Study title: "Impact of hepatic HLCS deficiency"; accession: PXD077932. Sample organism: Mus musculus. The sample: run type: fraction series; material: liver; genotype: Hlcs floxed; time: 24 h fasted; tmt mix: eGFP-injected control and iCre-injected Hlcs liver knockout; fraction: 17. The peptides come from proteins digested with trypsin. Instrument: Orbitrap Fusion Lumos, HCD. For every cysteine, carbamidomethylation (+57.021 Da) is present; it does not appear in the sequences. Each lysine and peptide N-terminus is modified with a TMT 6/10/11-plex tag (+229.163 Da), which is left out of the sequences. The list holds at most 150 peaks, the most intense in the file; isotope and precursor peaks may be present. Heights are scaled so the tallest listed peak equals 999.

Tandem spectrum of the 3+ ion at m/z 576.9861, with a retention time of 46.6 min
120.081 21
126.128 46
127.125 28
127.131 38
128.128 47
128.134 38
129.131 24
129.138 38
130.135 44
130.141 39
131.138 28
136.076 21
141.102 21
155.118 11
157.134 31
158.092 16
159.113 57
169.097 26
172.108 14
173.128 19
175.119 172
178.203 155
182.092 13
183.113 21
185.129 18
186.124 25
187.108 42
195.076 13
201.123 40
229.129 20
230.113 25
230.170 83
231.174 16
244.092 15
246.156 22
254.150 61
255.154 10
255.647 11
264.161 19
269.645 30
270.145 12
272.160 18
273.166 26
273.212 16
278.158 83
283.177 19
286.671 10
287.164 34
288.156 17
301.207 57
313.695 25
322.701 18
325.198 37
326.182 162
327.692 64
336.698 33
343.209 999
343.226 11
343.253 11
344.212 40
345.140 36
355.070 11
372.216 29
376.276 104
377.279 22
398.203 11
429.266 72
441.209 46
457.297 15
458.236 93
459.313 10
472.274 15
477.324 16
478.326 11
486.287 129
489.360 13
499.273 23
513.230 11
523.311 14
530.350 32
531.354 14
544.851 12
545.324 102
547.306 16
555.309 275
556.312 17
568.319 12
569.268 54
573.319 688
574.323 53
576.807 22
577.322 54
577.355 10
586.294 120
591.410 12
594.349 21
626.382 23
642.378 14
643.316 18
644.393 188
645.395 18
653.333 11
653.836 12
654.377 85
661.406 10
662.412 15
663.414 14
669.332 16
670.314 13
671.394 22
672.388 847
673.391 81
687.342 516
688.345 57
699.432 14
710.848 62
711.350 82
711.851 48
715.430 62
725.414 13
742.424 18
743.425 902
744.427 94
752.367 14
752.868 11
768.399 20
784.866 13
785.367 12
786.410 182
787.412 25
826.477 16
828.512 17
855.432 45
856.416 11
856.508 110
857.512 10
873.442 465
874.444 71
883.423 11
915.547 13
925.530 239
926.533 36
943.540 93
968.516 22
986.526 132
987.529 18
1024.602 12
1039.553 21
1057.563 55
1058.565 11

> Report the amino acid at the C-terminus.
Arginine (R)

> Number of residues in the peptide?
15 residues in total.

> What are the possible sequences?
* AQGSVALSVTQDPAR (prob. 99%)

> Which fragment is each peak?
175.119 y1, 246.156 y2, 343.209 y3, 172.108 y3^2, 458.236 y4, 586.294 y5, 687.342 y6, 786.410 y7, 873.442 y8, 986.526 y9, 1057.563 y10, 301.207 b1, 429.266 b2, 486.287 b3, 573.319 b4, 672.388 b5, 743.425 b6, 856.508 b7, 943.540 b8, 158.092 y1-NH3, 229.129 y2-NH3, 325.198 y3-H2O, 326.182 y3-NH3, 441.209 y4-NH3, 569.268 y5-NH3, 669.332 y6-H2O, 670.314 y6-NH3, 768.399 y7-H2O, 855.432 y8-H2O, 856.416 y8-NH3, 968.516 y9-H2O, 1039.553 y10-H2O, 555.309 b4-H2O, 654.377 b5-H2O, 725.414 b6-H2O, 925.530 b8-H2O, 1024.602 b9-H2O, 273.212 a1, 545.324 a4, 644.393 a5, 715.430 a6, 828.512 a7, 915.547 a8, 141.102 int PA-CO, 157.134 int AL-CO, 159.113 int SV-CO, 169.097 int PA, 173.128 int LS-CO, 183.113 int LS-H2O, 185.129 int AL, 187.108 int SV, 201.123 int LS, 230.113 int TQ, 244.092 int QD, 254.150 int ALS-H2O, 270.145 int SVT-H2O, 272.160 int ALS, 288.156 int SVT, 345.140 int TQD, 230.170 cleaved tag, 126.128 tag reporter, 127.125 tag reporter, 127.131 tag reporter, 128.128 tag reporter, 128.134 tag reporter, 129.131 tag reporter, 129.138 tag reporter, 130.135 tag reporter, 130.141 tag reporter, 131.138 tag reporter, 231.174 cleaved tag M+1, 255.154 int ALS-H2O M+1, 344.212 y3 M+1, 556.312 b4-H2O M+1, 574.323 b4 M+1, 645.395 a5 M+1, 673.391 b5 M+1, 688.345 y6 M+1, 744.427 b6 M+1, 787.412 y7 M+1, 857.512 b7 M+1, 874.444 y8 M+1, 926.533 b8-H2O M+1, 987.529 y9 M+1, 1058.565 y10 M+1

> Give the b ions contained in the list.
b1, b2, b3, b4, b5, b6, b7 and b8.

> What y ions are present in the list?
y1, y2, y3, y4, y5, y6, y7, y8, y9 and y10.

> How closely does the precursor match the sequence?
The error is -0.2 ppm relative to the theoretical m/z of 576.9862.